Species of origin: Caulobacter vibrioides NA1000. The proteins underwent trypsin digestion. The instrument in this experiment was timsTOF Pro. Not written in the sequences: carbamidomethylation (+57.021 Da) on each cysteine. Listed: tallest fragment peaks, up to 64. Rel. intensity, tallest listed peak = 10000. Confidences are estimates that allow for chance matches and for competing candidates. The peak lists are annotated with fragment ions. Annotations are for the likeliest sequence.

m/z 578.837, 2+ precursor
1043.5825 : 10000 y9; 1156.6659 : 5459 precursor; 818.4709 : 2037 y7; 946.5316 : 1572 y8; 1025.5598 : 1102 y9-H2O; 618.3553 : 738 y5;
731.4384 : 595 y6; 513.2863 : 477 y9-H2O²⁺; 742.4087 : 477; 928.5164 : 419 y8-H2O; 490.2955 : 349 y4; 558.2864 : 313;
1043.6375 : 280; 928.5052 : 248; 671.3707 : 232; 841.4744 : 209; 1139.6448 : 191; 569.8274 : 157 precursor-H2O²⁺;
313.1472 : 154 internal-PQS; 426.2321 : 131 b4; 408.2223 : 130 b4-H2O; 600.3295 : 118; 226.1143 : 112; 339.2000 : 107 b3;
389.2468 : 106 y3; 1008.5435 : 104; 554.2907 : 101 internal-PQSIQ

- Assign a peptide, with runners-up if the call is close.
  1) IPQSIQTLTR: confident

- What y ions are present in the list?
  y3, y4, y5, y6, y7, y8 and y9.

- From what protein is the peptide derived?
  Ferrichrome-iron receptor (CCNA_01856, A0A0H3C999), residues 99 to 108.